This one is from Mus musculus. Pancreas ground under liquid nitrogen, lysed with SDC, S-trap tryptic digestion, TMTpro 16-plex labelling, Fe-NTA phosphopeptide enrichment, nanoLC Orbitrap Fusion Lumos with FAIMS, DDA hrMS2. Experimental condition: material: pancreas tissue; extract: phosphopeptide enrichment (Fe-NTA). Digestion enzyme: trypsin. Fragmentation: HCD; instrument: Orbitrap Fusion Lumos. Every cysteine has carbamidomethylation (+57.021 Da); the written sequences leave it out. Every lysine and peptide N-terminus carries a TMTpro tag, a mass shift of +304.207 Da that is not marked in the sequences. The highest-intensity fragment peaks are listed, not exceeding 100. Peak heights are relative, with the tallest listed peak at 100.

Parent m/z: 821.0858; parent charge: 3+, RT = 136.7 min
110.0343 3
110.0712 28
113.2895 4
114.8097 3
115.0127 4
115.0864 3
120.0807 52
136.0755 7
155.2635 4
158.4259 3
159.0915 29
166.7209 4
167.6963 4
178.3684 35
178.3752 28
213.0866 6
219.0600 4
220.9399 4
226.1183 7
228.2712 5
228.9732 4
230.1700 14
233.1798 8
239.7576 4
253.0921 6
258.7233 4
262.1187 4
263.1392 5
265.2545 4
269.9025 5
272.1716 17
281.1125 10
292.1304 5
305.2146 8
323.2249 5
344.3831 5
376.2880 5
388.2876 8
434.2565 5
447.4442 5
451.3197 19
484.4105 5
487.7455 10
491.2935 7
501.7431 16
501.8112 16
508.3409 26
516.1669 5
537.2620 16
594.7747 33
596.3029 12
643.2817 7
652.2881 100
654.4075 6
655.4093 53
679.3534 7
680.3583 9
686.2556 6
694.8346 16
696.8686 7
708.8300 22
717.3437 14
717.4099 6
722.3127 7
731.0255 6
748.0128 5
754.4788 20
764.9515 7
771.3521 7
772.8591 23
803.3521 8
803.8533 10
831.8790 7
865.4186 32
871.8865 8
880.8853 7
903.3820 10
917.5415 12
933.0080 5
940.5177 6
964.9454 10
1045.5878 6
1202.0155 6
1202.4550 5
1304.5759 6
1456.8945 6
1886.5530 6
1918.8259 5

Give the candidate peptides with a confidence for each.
{"WMGADHADDLQYVFGK": 0.99}

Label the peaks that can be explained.
110.0712 -> immonium H, 120.0807 -> immonium F, 136.0755 -> immonium Y, 159.0915 -> immonium W, 253.0921 -> DH internal, 263.1392 -> YV internal, 292.1304 -> QY internal, 305.2146 -> tag ion, 451.3197 -> y1, 491.2935 -> b1, 501.7431 -> b6^2, 508.3409 -> y2, 537.2620 -> b7^2, 594.7747 -> b8^2, 643.2817 -> b9-H2O^2, 652.2881 -> b9^2, 655.4093 -> y3, 679.3534 -> b3, 708.8300 -> b10^2, 754.4788 -> y4, 772.8591 -> b11^2, 865.4186 -> b5, 917.5415 -> y5